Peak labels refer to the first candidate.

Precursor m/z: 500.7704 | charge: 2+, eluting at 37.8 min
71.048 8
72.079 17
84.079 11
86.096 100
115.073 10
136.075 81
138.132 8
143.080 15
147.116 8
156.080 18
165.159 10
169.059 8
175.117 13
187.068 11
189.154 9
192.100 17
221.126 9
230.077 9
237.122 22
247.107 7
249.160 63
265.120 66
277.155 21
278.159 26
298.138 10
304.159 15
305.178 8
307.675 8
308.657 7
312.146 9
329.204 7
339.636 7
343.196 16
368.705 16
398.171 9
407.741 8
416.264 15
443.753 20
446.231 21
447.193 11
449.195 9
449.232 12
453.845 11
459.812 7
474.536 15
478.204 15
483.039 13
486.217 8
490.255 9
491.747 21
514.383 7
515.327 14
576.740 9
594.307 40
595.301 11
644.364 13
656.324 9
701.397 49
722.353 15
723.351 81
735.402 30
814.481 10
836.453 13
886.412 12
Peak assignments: 175.12 is y1 +R, 416.26 is y4 +AVA, 515.33 is y5 +V, 644.36 is y6 +E, 701.40 is y7 +G, 814.48 is y8 +L, 407.74 is y8^2+, 187.07 is b2 +DA, 486.22 is b5 +LGE, 656.32 is b7 +VA, 169.06 is b2-H2O, 72.08 is imm V, 86.10 is imm L/I
Proposed sequence: DALGEVAVAR [probable, 90%]
Chemical formula: C42H73N13O15 | Precursor mass error: -8.6 ppm | Explained intensity: 23% | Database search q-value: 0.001 | Neutral mass: 999.526 Da

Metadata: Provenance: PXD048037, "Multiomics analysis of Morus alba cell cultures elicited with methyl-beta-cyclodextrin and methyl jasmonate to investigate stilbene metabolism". The specimen is from Morus alba. Conditions of this sample: material: suspension culture cells; extract: total protein, phenol extraction, tryptic digest. Proteins were subjected to digestion with trypsin. These are CID spectra acquired on 6550 iFunnel Q-TOF LC/MS.